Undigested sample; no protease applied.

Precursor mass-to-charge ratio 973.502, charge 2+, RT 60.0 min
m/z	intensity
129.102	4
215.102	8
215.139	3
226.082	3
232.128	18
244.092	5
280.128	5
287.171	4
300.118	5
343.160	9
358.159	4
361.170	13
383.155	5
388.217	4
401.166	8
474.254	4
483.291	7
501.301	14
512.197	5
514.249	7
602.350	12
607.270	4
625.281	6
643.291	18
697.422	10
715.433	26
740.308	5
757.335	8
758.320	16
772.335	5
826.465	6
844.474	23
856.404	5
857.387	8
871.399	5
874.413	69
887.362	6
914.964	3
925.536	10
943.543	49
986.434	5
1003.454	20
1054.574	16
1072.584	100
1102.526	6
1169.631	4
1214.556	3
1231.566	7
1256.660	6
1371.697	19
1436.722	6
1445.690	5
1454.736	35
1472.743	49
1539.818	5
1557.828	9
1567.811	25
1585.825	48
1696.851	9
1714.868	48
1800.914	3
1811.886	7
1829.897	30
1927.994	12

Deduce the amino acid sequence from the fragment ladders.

For the precursor at m/z 973.502 in charge state 2+, the neutral mass is 1944.989 Da.

Reading from the C-terminal end, the y series starts at water plus a proton (19.018):
y2 232.128: +213.110 = maybe G + R, or N + V; order not shown
y3 361.170: +129.042 = E
y4 474.254: +113.084 = L/I
y 874.413: +400.159 = residues left unassigned
y 1003.454: +129.041 = E
y 1102.526: +99.072 = V
y 1231.566: +129.040 = E
y 1445.690: +214.124 = maybe L/I + T; order not shown
Whole peptide (MH+) minus the last y ion: 500.31 = residues left unassigned

b ions, from the N-terminus, starting at a proton (1.007):
b 287.171: +286.164 = residues left unassigned
b 388.217: +101.046 = T
b 501.301: +113.084 = L/I
b 602.350: +101.049 = T
b 715.433: +113.083 = L/I
b 844.474: +129.041 = E
b 943.543: +99.069 = V
b 1072.584: +129.041 = E
b 1169.631: +97.047 = P
b 1256.660: +87.029 = S
b 1371.697: +115.037 = D
b 1472.743: +101.046 = T
b 1585.825: +113.082 = L/I
b 1714.868: +129.043 = E
From the final b ion to the full peptide (MH+, water subtracted): 213.12 = maybe G + R, or N + V; order not shown

What the steps support is [286.164]TLTLEVEPSDTLE[213.110]; they leave the rest open. L stands for leucine or isoleucine, which have the same mass.

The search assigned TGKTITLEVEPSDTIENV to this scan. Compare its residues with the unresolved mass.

TGK weighs 286.164, for the gap of 286.164.
NV weighs 213.111, for the gap of 213.110.
Whole peptide: calculated 1944.989 Da, measured 1944.989.

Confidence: very high, 99%
What each peak is:
1072.584  b(10)+
874.413  y(8)+
943.543  b(9)+
1472.743  b(14)+
1585.825  b(15)+
1714.868  b(16)+
1454.736  b(14)-H2O+
715.433  b(7)+
1567.811  b(15)-H2O+
844.474  b(8)+
1003.454  y(9)+
1371.697  b(13)+
232.128  y(2)+
643.291  int(PSDTIE)
1054.574  b(10)-H2O+
501.301  b(5)+
361.170  y(3)+
602.350  b(6)+
925.536  b(9)-H2O+
697.422  b(7)-H2O+
1557.828  a(15)+
1696.851  b(16)-H2O+
343.160  y(3)-H2O+
401.166  int(PSDT)
215.102  y(2)-NH3+
857.387  y(8)-NH3+
1811.886  b(17)-NH3+
483.291  b(5)-H2O+
1231.566  y(11)+
514.249  int(PSDTI)
1256.660  b(12)+
1102.526  y(10)+
826.465  b(8)-H2O+
986.434  y(9)-NH3+
856.404  y(8)-H2O+
244.092  int(EN)
300.118  int(PSD)
1445.690  y(13)+
474.254  y(4)+
388.217  b(4)+
1169.631  b(11)+
358.159  int(EVE)
287.171  b(3)+
914.964  b(17)++
215.139  int(TI)
226.082  int(EN-H2O)